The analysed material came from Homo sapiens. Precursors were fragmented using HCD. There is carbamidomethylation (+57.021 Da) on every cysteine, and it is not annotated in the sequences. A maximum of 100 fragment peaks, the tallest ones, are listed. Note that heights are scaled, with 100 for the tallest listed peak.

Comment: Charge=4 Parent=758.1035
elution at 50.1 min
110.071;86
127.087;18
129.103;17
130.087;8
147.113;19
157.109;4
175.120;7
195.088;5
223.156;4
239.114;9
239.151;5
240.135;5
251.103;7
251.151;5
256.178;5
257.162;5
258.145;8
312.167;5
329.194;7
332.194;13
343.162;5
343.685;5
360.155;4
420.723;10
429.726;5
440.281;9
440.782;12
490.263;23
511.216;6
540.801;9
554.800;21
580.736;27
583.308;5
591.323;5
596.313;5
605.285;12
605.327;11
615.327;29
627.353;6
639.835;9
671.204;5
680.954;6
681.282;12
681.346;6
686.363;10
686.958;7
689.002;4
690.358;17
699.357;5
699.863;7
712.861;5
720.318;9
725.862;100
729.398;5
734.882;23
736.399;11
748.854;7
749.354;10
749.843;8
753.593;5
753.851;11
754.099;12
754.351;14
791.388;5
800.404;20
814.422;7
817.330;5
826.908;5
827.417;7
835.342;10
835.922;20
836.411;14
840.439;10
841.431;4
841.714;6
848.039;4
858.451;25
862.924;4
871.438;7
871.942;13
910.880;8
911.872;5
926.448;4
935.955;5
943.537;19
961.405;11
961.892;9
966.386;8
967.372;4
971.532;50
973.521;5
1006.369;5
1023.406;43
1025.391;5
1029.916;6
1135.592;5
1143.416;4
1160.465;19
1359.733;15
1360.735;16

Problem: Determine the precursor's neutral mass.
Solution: 3028.385 Da, from (m/z − 1.00728) × 4.

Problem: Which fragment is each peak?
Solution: 110.071 Imm-H, 129.103 y1-18, 130.087 y1-17, 147.113 y1, 195.088 internal-HG, 223.156 internal-LH-28, 239.114 internal-HT, 239.151 b2-17, 251.151 internal-LH, 256.178 b2, 257.162 y2-18, 258.145 y2-17, 332.194 y3, 343.685 b6^2+, 360.155 internal-PFD, 420.723 b8-18^2+, 429.726 b8^2+, 490.263 y5, 554.800 b10^2+, 580.736 y11^2+, 596.313 b11-18^2+, 605.285 y6, 605.327 b11^2+, 615.327 b5, 639.835 b12-18^2+, 686.363 b6, 686.958 y20^3+, 690.358 b13-18^2+, 699.357 b13^2+, 699.863 b13^2+ 13C, 720.318 y7, 734.882 b14^2+, 753.593 precursor-18^4+, 753.851 precursor-17^4+, 754.099 precursor-17^4+ 13C, 754.351 precursor-17^4+ 13C2, 791.388 b15-18^2+, 800.404 b15^2+, 817.330 y8-18, 826.908 b16-18^2+, 835.342 y8, 835.922 b16^2+, 840.439 b8-18, 858.451 b8, 862.924 b17-17^2+, 871.438 b17^2+, 871.942 b17^2+ 13C, 910.880 y18^2+, 943.537 a9, 961.405 y19^2+, 966.386 y9, 971.532 b9, 1006.369 y10-17, 1023.406 y10, 1160.465 y11

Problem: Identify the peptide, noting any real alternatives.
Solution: RVPFDAATLHTSTAMAAQHGMDDDGTGQK
Match confidence: 99%

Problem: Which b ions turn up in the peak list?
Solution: b2, b5, b6, b8, b9, b10, b11, b13, b14, b15, b16 and b17.

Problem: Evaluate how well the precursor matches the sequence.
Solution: Theoretical m/z 758.1015; mass error +2.7 ppm.